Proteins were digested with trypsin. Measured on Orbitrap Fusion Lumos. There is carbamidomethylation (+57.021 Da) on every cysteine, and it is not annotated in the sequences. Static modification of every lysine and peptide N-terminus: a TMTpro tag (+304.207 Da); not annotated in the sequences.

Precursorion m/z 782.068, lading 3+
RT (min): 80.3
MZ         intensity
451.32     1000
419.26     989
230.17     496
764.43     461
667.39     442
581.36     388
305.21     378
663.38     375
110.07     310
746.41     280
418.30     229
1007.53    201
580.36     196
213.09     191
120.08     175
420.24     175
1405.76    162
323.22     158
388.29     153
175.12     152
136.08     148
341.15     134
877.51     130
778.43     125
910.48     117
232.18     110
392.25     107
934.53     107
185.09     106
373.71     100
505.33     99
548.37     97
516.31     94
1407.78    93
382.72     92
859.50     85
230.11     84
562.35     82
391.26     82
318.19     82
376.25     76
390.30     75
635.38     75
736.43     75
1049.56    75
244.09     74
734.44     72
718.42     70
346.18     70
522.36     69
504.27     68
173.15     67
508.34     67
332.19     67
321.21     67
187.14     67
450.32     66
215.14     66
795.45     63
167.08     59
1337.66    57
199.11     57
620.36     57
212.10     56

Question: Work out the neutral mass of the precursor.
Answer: Evaluating 3 × (m/z − 1.00728) gives 2343.182 Da.

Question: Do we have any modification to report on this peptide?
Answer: The answer is no.

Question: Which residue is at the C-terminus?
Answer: Lysine, symbol K.

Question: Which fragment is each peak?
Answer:
451.32  y1
580.36  y2
667.39  y3
795.45  y4
910.48  y5
1007.53  y6
504.27  y6^2
419.26  b1
516.31  b2
663.38  b3
764.43  b4
877.51  b5
934.53  b6
1049.56  b7
1337.66  b10
562.35  y2-18
778.43  y4-17
746.41  b4-18
859.50  b5-18
391.26  a1
635.38  a3
736.43  a4
185.09  int PD-28
187.14  int TL-28
212.10  int NP
213.09  int PD
215.14  int TL
244.09  int DQ
341.15  int PDQ
346.18  int PFT
120.08  immonium F
305.21  intact tag

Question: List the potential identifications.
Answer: NPFTLGDSSNPDQSEK
Confidence: 99%

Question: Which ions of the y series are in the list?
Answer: y1, y2, y3, y4, y5 and y6.

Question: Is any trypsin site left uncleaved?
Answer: Missed sites: 0.

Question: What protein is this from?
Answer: Zinc finger protein ZPR1 (Zpr1, Q62384), residues 368 to 383.